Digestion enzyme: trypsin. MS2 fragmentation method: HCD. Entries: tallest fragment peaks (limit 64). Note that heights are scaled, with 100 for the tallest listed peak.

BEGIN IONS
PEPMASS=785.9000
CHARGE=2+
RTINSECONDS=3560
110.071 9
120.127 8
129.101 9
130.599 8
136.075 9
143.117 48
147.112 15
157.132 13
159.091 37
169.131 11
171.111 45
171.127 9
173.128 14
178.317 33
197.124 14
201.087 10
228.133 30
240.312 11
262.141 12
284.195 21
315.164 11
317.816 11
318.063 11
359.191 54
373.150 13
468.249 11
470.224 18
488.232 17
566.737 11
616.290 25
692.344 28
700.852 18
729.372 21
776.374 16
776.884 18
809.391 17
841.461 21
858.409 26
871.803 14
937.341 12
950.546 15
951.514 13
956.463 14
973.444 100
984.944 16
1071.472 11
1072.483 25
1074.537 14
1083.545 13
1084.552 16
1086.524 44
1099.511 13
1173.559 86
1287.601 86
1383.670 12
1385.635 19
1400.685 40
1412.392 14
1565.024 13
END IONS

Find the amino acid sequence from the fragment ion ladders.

The precursor appears at m/z 785.9000 with charge 2+; its neutral mass is 1569.785 Da.

Series: y; read from: C-terminus; start: water plus a proton (19.018):
y1 147.112: +128.094 = K
y2 262.141: +115.029 = D
y3 359.191: +97.050 = P
y4 488.232: +129.041 = E
y5 616.290: +128.058 = Q
y6 729.372: +113.082 = L/I
y7 858.409: +129.037 = E
y8 973.444: +115.035 = D
y9 1086.524: +113.080 = L/I
y10 1173.559: +87.035 = S
y11 1287.601: +114.042 = N
y12 1400.685: +113.084 = L/I
Remaining mass between the last y ion and MH+: 170.11 = maybe A + V, or G + L/I; order not shown

Stepping through the b ions from the N-terminus, beginning from a proton (1.007):
b2 171.111: +170.104 = maybe A + V, or G + L/I; order not shown
b3 284.195: +113.084 = L/I

These steps get as far as [gap 170.104]LNSLDELQEPDK, leaving the gaps open. Each L may be isoleucine.

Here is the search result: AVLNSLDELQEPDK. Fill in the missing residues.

AV accounts for the 170.104 gap (calc. 170.106).
Peptide mass: 1569.789 Da (calculated).

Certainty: 0.99
Marked peaks: {"129.10": "y1-H2O", "143.12": "a2", "147.11": "y1", "171.11": "b2", "228.13": "internal-LN", "262.14": "y2", "284.20": "b3", "315.16": "internal-LNS", "359.19": "y3", "468.25": "b5-NH3", "470.22": "y4-H2O", "488.23": "y4", "616.29": "y5", "700.85": "y12++", "729.37": "y6", "776.88": "precursor-H2O++", "858.41": "y7", "973.44": "y8", "1086.52": "y9", "1173.56": "y10", "1287.60": "y11", "1383.67": "y12-NH3", "1400.69": "y12"}